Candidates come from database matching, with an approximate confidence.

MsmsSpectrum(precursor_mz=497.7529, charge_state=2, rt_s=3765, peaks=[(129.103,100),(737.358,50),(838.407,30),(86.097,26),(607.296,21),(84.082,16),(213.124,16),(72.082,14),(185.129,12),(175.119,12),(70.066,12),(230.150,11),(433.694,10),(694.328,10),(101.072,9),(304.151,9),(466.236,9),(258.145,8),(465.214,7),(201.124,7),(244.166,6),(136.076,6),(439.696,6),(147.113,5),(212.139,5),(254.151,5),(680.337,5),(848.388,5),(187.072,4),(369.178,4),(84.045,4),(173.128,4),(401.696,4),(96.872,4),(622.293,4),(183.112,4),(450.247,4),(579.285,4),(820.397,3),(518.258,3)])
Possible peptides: {"(+57.02)-VTGTEQFR": 0.85, "another sequence or form": 0.15}
Modified residues: carbamidomethylation on the N-terminus
Formula: C42H67N13O15
Theoretical neutral mass: 993.4880 Da
Mass error: +3.3 ppm
Matched intensity: 53%
Precursor neutral mass: 993.491 Da
Order not shown by the fragments: Q6-F7
Peaks accounted for:
- 175.12: y1+ +R
- 450.25: y3+ +QF
- 579.29: y4+ +E
- 680.34: y5+ +T
- 737.36: y6+ +G
- 369.18: y6++
- 838.41: y7+ +T
- 258.15: b2+ +(+57.02)-VT
- 129.10: a1+
- 230.15: a2+
- 72.08: imm(V)
- 84.05: imm(E-H2O)
- 101.07: imm(Q)

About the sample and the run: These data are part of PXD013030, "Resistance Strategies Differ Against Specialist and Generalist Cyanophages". Sample conditions: organism: Synechococcus; treatment: cyanophage infection. The digest was prepared with trypsin. The instrument in this experiment was Q Exactive; ions were fragmented by HCD.